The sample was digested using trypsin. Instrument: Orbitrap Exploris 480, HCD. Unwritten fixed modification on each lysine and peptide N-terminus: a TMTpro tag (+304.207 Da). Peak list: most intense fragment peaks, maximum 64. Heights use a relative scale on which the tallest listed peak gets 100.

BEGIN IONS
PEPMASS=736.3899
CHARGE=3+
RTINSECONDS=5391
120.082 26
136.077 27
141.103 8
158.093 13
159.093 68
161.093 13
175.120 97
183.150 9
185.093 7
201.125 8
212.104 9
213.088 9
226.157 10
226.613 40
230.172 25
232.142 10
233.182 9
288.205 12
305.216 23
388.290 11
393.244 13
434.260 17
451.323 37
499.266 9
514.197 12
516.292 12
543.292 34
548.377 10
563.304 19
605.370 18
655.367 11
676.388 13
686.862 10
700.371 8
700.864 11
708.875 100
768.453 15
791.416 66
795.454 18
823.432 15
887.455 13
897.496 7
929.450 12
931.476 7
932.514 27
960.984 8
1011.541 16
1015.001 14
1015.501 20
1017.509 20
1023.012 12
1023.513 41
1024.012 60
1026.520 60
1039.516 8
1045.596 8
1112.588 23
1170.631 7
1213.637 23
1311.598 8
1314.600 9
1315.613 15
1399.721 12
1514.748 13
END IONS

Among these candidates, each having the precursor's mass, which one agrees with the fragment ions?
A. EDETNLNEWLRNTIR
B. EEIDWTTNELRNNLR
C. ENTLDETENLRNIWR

EEIDWTTNELRNNLR, candidate B.

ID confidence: 99%
Fragment assignments: 175.120 is y1, 288.205 is y2, 516.292 is y4, 393.244 is y6^2, 708.875 is y11^2, 887.455 is y14^2, 434.260 is b1, 563.304 is b2, 676.388 is b3, 791.416 is b4, 158.093 is y1-17, 499.266 is y4-17, 655.367 is y5-17, 768.453 is y6-17, 897.496 is y7-17, 1011.541 is y8-17, 1112.588 is y9-17, 1213.637 is y10-17, 1399.721 is y11-17, 1514.748 is y12-17, 159.093 is imm. W, 305.216 is whole tag